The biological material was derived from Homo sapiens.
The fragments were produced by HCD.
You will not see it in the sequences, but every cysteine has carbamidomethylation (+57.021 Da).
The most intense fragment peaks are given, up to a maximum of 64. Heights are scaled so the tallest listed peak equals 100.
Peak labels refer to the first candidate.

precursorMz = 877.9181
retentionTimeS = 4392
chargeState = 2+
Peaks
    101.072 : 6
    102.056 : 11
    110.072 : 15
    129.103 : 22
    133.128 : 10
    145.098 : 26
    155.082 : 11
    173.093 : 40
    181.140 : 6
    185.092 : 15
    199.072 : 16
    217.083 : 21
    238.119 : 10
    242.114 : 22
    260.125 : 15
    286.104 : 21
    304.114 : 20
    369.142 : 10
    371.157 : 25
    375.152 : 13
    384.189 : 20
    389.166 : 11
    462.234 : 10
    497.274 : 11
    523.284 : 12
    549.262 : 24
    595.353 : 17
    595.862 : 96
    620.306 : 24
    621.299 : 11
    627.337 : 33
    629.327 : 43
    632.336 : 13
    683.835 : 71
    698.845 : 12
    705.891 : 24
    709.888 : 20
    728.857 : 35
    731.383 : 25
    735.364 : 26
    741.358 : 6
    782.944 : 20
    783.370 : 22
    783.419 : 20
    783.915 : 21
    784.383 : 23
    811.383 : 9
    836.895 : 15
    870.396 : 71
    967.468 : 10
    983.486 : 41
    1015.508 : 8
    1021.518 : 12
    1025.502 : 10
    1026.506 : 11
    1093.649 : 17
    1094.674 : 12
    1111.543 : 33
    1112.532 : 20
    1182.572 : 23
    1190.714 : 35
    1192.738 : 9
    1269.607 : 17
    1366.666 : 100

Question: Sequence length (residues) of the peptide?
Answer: 17 residues.

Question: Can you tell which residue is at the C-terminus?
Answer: It is glutamate (E).

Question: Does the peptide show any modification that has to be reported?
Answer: Nope.

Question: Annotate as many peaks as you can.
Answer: 1366.666 -> y13; 870.396 -> y8; 683.835 -> y13^2; 983.486 -> y9; 173.093 -> b2; 1111.543 -> y10; 145.098 -> a2; 371.157 -> b4-H2O; 620.306 -> y6; 549.262 -> y5; 1182.572 -> y11; 242.114 -> b3-H2O; 783.370 -> y7; 217.083 -> internal SE; 384.189 -> internal PSAQ; 1269.607 -> y12; 199.072 -> internal SE-H2O; 185.092 -> internal PS; 260.125 -> b3; 102.056 -> imm E; 389.166 -> b4; 497.274 -> internal PSAQL; 155.082 -> b2-H2O; 462.234 -> y4; 101.072 -> imm Q

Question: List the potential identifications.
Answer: TASEPSAQLSYASTGRE
Conf.: confident
Lower-ranked matches: none

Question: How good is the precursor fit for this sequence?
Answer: Expected m/z 877.9132; deviation +5.6 ppm.

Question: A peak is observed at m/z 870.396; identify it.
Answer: The peak at m/z 870.396 comes from y8, that is, the last 8 residues (SYASTGRE), charge 1+.

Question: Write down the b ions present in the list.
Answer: b2, b3 and b4.